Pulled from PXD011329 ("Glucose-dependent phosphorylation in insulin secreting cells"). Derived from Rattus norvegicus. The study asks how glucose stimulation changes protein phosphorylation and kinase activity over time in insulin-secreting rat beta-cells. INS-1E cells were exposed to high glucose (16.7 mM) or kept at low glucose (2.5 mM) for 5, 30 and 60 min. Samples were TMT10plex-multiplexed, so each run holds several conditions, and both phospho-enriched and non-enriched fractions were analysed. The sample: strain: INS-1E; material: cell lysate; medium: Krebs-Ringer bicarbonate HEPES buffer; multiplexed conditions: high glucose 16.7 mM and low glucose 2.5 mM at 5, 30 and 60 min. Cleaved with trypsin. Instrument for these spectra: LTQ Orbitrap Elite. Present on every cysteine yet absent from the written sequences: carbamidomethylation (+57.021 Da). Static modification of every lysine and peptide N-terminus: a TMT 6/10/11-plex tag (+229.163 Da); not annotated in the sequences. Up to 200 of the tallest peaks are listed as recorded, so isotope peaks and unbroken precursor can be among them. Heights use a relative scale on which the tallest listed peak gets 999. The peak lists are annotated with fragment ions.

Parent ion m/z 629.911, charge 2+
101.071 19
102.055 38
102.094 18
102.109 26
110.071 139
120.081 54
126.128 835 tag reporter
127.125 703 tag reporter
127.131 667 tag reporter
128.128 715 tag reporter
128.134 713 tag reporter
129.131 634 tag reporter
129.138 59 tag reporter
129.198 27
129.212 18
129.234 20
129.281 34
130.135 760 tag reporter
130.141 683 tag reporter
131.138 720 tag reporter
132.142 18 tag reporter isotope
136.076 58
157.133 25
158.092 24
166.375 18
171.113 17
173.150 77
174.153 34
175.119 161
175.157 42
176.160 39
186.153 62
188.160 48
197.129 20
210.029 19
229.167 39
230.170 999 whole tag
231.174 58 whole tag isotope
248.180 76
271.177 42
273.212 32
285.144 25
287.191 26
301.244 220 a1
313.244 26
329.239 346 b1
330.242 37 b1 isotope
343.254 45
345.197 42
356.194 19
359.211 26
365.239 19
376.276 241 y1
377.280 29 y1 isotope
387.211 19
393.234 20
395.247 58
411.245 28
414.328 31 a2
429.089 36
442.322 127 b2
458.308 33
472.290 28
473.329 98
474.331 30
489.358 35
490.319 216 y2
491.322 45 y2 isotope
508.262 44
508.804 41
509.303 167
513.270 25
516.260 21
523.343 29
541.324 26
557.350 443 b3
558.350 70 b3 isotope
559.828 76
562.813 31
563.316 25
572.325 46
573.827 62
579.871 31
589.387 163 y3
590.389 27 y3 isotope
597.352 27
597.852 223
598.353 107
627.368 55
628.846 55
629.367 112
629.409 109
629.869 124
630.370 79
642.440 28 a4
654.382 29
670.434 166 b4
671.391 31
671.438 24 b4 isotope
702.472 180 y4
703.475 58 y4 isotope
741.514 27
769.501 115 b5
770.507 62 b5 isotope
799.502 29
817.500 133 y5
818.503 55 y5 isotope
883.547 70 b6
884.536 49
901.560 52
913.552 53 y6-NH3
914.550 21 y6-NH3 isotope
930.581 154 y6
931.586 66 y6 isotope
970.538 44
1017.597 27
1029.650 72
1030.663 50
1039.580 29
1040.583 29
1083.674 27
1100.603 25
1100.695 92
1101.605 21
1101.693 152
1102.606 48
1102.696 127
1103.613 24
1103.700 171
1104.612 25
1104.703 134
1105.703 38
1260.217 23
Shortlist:
* VIDLVNK (99%)
Formula: C52[13C]8H105N11[15N]2O15 | Theoretical neutral mass: 1257.8062 Da | Explained intensity: 69% | Bond coverage: 6 of 6 | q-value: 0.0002 | Order not shown by the fragments: none